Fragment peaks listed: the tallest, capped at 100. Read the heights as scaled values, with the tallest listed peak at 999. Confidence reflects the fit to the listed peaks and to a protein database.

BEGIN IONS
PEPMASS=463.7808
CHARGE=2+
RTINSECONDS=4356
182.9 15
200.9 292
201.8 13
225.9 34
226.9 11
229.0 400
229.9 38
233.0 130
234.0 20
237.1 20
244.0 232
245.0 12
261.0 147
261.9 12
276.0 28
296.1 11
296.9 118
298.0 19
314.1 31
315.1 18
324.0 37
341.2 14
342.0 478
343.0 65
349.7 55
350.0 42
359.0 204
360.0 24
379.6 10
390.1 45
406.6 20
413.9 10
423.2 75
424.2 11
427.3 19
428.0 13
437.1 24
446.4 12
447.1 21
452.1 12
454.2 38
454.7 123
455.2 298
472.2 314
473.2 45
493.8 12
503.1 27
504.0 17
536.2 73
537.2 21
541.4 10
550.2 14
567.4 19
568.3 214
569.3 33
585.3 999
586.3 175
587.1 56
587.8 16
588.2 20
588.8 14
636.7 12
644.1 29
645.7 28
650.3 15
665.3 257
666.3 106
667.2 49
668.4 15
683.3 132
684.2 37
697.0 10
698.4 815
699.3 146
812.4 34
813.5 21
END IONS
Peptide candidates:
#1 DLILLDPK, 0.99
Monoisotopic mass: 925.5484 Da
Precursor error: -1.5 ppm
Share of listed intensity explained: 74%
Bond coverage: 5 of 7
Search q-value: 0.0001
Order taken from the database: D1-L2, P7-K8
Annotation: 200.9 = a2, 229.0 = b2, 244.0 = y2, 314.1 = a3, 324.0 = b3-H2O, 342.0 = b3, 349.7 = y6++, 359.0 = y3, 360.0 = y3 iso1, 437.1 = b4-H2O, 454.2 = y4-H2O, 454.7 = parent-H2O++, 472.2 = y4, 473.2 = y4 iso1, 568.3 = b5, 569.3 = b5 iso1, 585.3 = y5, 586.3 = y5 iso1, 665.3 = b6-H2O, 666.3 = b6-H2O iso1, 683.3 = b6, 684.2 = b6 iso1, 698.4 = y6, 699.3 = y6 iso1

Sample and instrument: The sample was prepared from Rhizobium cf. leguminosarum. Sample conditions: material: whole cell lysate; treatment: sulfoquinovose. Protein cleavage by trypsin. Tandem mass spectra were obtained on LTQ Orbitrap Elite by means of CID fragmentation. Fragment tolerance: 0.5 m/z.